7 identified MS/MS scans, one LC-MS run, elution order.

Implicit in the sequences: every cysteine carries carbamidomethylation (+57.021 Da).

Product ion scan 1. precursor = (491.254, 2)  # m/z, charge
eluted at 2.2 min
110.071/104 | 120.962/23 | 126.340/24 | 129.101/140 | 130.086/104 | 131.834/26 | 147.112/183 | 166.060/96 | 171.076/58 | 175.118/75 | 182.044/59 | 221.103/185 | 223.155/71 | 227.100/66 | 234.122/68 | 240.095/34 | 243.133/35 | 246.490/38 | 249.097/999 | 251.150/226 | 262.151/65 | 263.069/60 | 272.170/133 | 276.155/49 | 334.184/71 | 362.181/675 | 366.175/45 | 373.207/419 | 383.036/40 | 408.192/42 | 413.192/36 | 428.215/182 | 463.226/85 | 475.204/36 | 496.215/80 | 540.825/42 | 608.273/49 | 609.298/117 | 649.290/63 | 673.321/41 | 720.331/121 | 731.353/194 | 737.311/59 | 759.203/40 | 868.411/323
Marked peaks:
373.207 y3
868.411 y7
251.150 b2
731.353 y6
147.112 y1
129.101 y1-H2O
609.298 b5
110.071 imm. H
130.086 y1-NH3
496.215 int(HDKD)
223.155 a2
276.155 y2
366.175 b3
Possible peptides:
1) LHDKDPEK | 99%
Intensity explained: 36%
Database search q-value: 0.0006
Measured neutral mass: 980.493 Da

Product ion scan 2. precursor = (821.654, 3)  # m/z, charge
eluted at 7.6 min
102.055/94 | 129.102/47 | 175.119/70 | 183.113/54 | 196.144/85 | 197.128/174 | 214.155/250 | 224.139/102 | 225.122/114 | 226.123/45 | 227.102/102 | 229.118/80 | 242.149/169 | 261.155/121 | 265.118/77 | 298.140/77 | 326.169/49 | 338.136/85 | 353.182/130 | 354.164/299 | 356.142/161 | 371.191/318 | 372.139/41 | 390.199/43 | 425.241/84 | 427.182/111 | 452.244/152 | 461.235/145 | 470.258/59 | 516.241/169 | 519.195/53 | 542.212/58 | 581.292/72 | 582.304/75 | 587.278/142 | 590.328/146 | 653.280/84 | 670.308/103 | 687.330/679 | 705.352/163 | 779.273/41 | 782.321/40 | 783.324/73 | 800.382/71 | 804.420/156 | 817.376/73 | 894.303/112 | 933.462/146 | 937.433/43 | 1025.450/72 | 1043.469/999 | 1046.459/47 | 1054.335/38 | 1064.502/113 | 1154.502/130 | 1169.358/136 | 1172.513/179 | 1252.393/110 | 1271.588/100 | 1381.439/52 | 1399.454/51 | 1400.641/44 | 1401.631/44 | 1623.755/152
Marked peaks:
705.352 y6
804.420 y7
590.328 y5
933.462 y8
1169.358 b9
353.182 y6++
1064.502 y9
894.303 b7
1252.393 b10-H2O
102.055 imm. E
175.119 y1
519.195 b4
1381.439 b11-H2O
1399.454 b11
372.139 b3-H2O
779.273 b6
1054.335 b8
Possible peptides:
1) HDHEMEDCDTEMEVDSSQLR | 99%
Intensity explained: 20%
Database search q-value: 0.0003
Measured neutral mass: 2461.940 Da

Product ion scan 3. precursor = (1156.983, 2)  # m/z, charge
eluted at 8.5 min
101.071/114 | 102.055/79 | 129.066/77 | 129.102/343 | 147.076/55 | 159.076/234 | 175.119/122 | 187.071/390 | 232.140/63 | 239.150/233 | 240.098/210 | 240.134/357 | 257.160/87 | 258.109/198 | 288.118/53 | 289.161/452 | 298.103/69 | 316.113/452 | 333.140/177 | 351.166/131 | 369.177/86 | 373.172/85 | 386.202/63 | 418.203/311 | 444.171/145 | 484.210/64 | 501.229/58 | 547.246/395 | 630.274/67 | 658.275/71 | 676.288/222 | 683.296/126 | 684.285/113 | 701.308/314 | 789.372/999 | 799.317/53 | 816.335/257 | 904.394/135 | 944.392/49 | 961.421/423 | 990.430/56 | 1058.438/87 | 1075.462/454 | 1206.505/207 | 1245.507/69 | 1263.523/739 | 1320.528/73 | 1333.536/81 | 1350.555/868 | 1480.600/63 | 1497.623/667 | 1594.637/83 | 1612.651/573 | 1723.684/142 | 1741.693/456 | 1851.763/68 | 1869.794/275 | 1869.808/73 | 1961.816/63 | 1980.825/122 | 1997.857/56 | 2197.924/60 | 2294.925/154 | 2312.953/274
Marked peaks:
789.372 y7
1350.555 y13
1263.523 y12
1497.623 y14
1612.651 y15
1741.693 y16
1075.462 y10
316.113 b3
289.161 y3
961.421 y9
547.246 y5
187.071 b2
701.308 b6
418.203 y4
1869.794 y17
2312.953 p
816.335 b7
159.076 a2
676.288 y6
240.098 int(EQ-H2O)
1206.505 y11
258.109 int(EQ)
444.171 b4
1723.684 y16-H2O
904.394 y8
683.296 b6-H2O
175.119 y1
1980.825 y18-NH3
101.071 imm. Q
684.285 b6-NH3
257.160 int(QK)
1058.438 y10-NH3
373.172 int(KED)
1594.637 y15-H2O
1333.536 y13-NH3
102.055 imm. E
658.275 y6-H2O
1245.507 y12-H2O
298.103 b3-H2O
1851.763 y17-H2O
232.140 y2
386.202 int(EQK)
1480.600 y14-NH3
2197.924 y20
501.229 int(QKED)
1997.857 y18
990.430 y18-H2O++
288.118 a3
944.392 y9-NH3
Possible peptides:
1) DAEQKEDFSGMNGDLEEEGGR | 99%
Intensity explained: 85%
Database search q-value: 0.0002
Measured neutral mass: 2311.951 Da

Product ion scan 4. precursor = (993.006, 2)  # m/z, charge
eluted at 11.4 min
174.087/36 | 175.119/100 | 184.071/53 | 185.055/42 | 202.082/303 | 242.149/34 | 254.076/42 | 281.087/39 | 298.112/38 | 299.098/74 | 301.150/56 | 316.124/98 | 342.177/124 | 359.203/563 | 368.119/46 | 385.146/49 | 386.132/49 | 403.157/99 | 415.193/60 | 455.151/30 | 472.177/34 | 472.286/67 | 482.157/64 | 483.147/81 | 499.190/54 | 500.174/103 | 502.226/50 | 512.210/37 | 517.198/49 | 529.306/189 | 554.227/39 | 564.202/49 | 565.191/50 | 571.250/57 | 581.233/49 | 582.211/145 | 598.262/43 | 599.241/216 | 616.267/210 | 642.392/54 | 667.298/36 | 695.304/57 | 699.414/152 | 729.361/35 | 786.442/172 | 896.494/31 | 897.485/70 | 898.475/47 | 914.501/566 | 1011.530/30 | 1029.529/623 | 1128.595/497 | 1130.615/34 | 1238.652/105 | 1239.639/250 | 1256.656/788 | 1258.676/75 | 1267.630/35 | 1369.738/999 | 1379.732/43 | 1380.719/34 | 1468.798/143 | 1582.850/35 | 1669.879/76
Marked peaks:
1369.738 y13
1256.656 y12
1029.529 y10
914.501 y9
359.203 y3
1128.595 y11
202.082 b2
1239.639 y12-NH3
599.241 b6-NH3
616.267 b6
529.306 y5
786.442 y8
699.414 y7
1468.798 y14
342.177 y3-NH3
1238.652 y12-H2O
500.174 b5-NH3
175.119 y1
403.157 b4
316.124 b3
1669.879 y16
299.098 b3-NH3
897.485 y9-NH3
472.286 y4
415.193 int(NSNV)
301.150 int(SNV)
642.392 y6
499.190 b5-H2O
184.071 b2-H2O
517.198 b5
385.146 b4-H2O
386.132 b4-NH3
598.262 b6-H2O
185.055 b2-NH3
298.112 b3-H2O
174.087 a2
1582.850 y15
242.149 int(IQ)
896.494 y9-H2O
Possible peptides:
1) NSNSNVIQVDQSGLGLPSR | 99%
Intensity explained: 85%
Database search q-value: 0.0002
Measured neutral mass: 1983.997 Da

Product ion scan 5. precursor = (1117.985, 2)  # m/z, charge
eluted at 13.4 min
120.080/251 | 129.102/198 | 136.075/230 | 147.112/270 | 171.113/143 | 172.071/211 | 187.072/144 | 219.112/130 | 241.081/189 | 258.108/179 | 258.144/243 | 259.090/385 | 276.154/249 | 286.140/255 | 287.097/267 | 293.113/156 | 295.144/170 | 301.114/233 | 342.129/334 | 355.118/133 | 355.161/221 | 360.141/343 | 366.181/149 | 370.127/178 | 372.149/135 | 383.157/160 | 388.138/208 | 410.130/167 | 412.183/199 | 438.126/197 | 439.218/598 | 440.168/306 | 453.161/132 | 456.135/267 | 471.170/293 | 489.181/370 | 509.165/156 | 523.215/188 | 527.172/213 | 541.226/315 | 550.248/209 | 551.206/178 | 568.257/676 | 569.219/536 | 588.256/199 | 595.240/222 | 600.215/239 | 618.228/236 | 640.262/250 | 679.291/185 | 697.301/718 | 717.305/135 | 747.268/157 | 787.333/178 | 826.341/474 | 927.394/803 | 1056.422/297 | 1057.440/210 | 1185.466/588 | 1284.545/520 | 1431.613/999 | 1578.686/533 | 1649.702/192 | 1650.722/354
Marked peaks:
1431.613 y11
927.394 y7
697.301 y5
568.257 y4
439.218 y3
1185.466 y9
569.219 b6-NH3
1578.686 y12
1284.545 y10
826.341 y6
259.090 int(EE)
489.181 int(EETE)
360.141 int(EET)
342.129 int(EET-H2O)
1056.422 y8
147.112 y1
287.097 int(GDN)
286.140 b3
120.080 imm. F
640.262 b7-NH3
276.154 y2
258.144 a3
301.114 int(NGE)
136.075 imm. Y
172.071 int(NG)
550.248 y4-H2O
129.102 y1-H2O
1649.702 y13
241.081 int(EE-H2O)
679.291 y5-H2O
258.108 int(GEA)
787.333 b8-NH3
295.144 int(FF)
383.157 b4-NH3
293.113 int(EY)
366.181 int(AFF)
187.072 int(GE)
171.113 b2
372.149 int(NGEA)
219.112 int(AF)
Possible peptides:
1) LGDNGEAFFVEETEEEYEK | 99%
Intensity explained: 72%
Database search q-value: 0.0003
Measured neutral mass: 2233.955 Da

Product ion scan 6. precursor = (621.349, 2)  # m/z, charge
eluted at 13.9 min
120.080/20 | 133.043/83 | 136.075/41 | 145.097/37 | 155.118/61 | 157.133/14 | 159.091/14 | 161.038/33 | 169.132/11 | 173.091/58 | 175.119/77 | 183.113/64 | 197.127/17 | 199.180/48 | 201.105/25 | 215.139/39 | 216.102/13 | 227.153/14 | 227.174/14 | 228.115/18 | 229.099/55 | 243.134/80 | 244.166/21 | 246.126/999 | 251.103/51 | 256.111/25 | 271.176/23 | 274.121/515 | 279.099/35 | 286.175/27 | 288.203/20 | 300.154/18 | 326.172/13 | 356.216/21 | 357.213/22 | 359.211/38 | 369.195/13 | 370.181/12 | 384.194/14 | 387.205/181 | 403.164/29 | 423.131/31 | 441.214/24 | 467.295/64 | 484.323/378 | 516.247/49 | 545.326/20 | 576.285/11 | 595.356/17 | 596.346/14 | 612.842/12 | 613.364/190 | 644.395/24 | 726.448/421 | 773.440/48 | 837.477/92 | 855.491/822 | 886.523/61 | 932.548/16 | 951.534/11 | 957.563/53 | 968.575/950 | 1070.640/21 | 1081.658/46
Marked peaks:
246.126 a2
968.575 y8
855.491 y7
274.121 b2
726.448 y6
484.323 y4
613.364 y5
387.205 b3
837.477 y7-H2O
133.043 a1
243.134 int(IE)
175.119 y1
467.295 y4-NH3
516.247 b4
199.180 int(LI-CO)
1081.658 y9
215.139 int(IE-CO)
359.211 a3
256.111 b2-H2O
271.176 y2-NH3
356.216 int(LIE)
288.203 y2
595.356 y5-H2O
197.127 int(PV)
227.174 int(LI)
369.195 b3-H2O
326.172 int(EPV)
169.132 int(PV-CO)
Possible peptides:
1) CLIELEPVLR | 99%
Intensity explained: 83%
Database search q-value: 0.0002
Measured neutral mass: 1240.683 Da

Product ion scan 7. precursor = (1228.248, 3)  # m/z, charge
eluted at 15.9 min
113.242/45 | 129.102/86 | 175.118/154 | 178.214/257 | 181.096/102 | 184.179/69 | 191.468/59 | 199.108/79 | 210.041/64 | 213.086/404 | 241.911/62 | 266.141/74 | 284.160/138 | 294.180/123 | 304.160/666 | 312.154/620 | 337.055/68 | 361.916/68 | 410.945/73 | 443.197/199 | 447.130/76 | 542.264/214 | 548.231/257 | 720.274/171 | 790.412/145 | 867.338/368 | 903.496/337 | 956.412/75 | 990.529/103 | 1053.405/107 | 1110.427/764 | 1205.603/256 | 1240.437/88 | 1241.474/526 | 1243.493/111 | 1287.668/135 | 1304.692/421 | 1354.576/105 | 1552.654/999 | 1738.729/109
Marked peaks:
1552.654 y14
1110.427 y10
304.160 y2
312.154 int(VPD)
1241.474 y11
1304.692 b13
213.086 int(PD)
867.338 y7
903.496 b9
548.231 y4
1205.603 b12
542.264 int(PDVMV)
443.197 int(PDVM)
720.274 y6
175.118 y1
790.412 b8
1287.668 b13-NH3
1738.729 y16
1053.405 y9
1354.576 y12
990.529 b10
199.108 b2-NH3
Possible peptides:
1) KSPASTFALSSQVPDVMVVGEPTLMGGEFGDEDER | 90%
Intensity explained: 81%
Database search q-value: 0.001
Measured neutral mass: 3681.722 Da

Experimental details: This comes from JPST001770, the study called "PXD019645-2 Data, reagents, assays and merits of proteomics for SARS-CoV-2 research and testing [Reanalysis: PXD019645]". Cell line proteomes, deep-scale with peptide fractionation; LC-MS/MS on an Orbitrap Fusion Lumos; reanalysed with MaxQuant. Protease used: trypsin. Instrument of acquisition: Orbitrap Fusion Lumos.